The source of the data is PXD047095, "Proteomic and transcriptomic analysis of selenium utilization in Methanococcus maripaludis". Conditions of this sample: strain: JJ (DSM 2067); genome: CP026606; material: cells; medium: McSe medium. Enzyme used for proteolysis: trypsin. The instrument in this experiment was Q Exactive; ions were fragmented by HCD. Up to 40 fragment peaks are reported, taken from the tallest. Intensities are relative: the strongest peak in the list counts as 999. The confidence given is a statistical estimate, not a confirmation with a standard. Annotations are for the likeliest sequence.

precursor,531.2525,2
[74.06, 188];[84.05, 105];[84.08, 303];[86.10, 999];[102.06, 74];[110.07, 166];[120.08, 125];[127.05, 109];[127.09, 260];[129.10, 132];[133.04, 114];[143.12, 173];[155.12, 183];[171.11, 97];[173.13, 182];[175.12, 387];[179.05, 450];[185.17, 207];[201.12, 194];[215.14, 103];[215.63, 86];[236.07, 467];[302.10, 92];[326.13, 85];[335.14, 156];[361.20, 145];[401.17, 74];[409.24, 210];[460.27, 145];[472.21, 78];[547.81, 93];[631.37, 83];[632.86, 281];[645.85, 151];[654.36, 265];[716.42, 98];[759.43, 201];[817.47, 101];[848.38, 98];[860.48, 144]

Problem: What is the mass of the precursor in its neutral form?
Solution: Neutral mass: 1060.490 Da; formula: (m/z − 1.00728) × 2.

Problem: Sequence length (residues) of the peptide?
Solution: The peptide has 11 residues.

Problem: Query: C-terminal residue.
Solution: Cysteine (C).

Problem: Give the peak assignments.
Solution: 179.05 (y1+); 236.07 (y2+); 335.14 (y3+); 171.11 (b2+); 401.17 (b4+); 472.21 (b5+); 143.12 (a2+); 133.04 (immonium C(cam))

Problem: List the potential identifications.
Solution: AVDDAVGVVGC[Carbamidomethyl]
Confidence in the match: 99%

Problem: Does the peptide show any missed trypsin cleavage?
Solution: None.